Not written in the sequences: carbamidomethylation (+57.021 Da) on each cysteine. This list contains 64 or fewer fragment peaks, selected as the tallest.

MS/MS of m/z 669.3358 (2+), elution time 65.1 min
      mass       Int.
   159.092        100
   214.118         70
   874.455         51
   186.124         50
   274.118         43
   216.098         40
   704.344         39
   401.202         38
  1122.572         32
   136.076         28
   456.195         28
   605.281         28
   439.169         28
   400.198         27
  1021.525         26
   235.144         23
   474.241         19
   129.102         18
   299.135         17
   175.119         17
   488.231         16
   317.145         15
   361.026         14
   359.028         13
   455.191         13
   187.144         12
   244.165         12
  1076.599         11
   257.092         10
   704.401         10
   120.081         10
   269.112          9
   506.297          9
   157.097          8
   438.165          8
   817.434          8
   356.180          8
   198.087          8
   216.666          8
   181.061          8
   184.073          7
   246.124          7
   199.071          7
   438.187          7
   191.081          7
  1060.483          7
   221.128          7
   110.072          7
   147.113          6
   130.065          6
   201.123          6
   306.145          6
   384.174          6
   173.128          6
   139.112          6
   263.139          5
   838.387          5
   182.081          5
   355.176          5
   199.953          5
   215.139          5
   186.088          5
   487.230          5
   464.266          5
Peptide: SQTFGIVMGGANR
Match confidence: high
Not ruled out: nothing close
Mods: none
Molecular formula: C56H92N18O18S
Monoisotopic mass: 1336.6558 Da
Precursor mass error: +1.0 ppm
Share of listed intensity explained: 33%
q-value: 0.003
Organism: Phaffia rhodozyma
Cleavage: one end was not made by the enzyme
Stretches of unproven order: S1-Q2, G9-N12
Peak labels: 120.08 [Imm-F]; 175.12 [y1]; 186.09 [internal-GGA]; 198.09 [b2-H2O]; 199.07 [b2-NH3]; 216.10 [b2]; 299.14 [b3-H2O]; 306.15 [internal-TFG]; 317.15 [b3]; 400.20 [y4-NH3]; 474.24 [y5]; 605.28 [y6]; 704.34 [y7]; 817.43 [y8]; 874.46 [y9]; 1021.53 [y10]; 1122.57 [y11]

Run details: In terms of species, the sample is from Phaffia rhodozyma. Experimental condition: strain: CBS 6938; material: cells; time: 12 h culture; extract: K-ε-GG ubiquitin remnant peptide enrichment. The proteins were cleaved with trypsin. Spectra were acquired by HCD fragmentation; the instrument was Q Exactive HF-X.